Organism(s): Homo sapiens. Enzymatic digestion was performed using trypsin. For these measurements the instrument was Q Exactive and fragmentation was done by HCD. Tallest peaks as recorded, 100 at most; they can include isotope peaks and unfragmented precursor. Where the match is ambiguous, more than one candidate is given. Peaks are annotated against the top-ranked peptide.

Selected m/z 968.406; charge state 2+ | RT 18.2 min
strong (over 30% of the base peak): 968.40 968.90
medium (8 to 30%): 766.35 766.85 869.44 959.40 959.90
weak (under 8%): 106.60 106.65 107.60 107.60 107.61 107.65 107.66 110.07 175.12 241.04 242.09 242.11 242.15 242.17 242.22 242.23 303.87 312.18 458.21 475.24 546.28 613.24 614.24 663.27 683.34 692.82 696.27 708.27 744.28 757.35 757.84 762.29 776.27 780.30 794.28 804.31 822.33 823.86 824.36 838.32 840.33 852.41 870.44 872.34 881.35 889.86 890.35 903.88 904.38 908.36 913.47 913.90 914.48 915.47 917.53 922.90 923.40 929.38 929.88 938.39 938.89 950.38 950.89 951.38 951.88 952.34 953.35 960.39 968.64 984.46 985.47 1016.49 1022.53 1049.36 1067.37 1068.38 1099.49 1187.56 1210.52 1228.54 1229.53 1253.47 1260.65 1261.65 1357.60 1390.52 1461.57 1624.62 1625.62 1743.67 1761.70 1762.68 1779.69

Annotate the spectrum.
175.12: y1 +R, 312.18: y2 +H, 475.24: y3 +Y, 546.28: y4 +A, 683.34: y5 +H, 869.44: y7 +SV, 984.46: y8 +D, 1099.49: y9 +D, 1228.54: y10 +E, 692.82: y11 2+ +R, 766.35: y12 2+ +F, 823.86: y13 2+ +D, 903.88: y14 2+ +C(+57.02), 708.27: b5, 952.34: b7 +ED, 1067.37: b8 +D, 1253.47: b10 +SV, 1390.52: b11 +H, 1461.57: b12 +A, 1624.62: b13 +Y, 1761.70: b14 +H, 881.35: b14 2+, 458.21: y3-NH3, 852.41: y7-NH3, 1210.52: y10-H2O, 757.35: y12-H2O 2+, 1049.36: b8-H2O, 804.31: b13-NH3 2+, 1743.67: b14-H2O, 872.34: b14-H2O 2+, 959.40: precursor-H2O 2+, 968.40: precursor 2+, 110.07: immonium H, 757.84: y12-H2O 2+ M+1, 766.85: y12 2+ M+1, 824.36: y13 2+ M+1, 870.44: y7 M+1, 904.38: y14 2+ M+1, 953.35: b7 M+1, 959.90: precursor-H2O 2+ M+1, 960.39: precursor-H2O 2+ M+2, 968.90: precursor 2+ M+1, 985.47: y8 M+1, 1068.38: b8 M+1, 1625.62: b13 M+1

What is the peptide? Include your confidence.
EC(+57.02)DFREDDSVHAYHR
Conf.: 99%